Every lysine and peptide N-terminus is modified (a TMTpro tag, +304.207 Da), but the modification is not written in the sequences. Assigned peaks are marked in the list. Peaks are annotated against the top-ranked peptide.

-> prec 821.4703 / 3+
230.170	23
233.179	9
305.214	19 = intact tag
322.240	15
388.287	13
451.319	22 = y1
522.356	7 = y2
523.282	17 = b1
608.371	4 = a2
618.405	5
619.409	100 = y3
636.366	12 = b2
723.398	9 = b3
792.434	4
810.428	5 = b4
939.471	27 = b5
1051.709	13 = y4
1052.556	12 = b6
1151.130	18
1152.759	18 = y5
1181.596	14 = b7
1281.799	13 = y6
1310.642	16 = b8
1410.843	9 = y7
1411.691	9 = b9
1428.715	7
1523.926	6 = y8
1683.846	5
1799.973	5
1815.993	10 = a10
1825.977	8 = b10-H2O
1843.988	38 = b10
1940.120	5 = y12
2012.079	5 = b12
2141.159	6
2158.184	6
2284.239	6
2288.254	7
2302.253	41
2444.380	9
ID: W[+31.9898]LSSEIEETKPAK, 0.90
Elemental formula: C92[13C]21H183N19[15N]6O34 | Theoretical neutral mass: 2461.3886 Da | Cleavages seen: 12 of 12 | Protein match: NADH dehydrogenase [ubiquinone] 1 alpha subcomplex subunit 9, mitochondrial (Ndufa9, Q9DC69) | Taxon: Mus musculus | Measured neutral mass: 2461.389 Da

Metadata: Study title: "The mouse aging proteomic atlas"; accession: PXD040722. Organism(s): Mus musculus. The sample: strain: C57BL/6J; genotype: wild type; mixed in run: ages 6, 15, 24 and 30 months. Digestion protease: trypsin. Acquired on Orbitrap Fusion Lumos.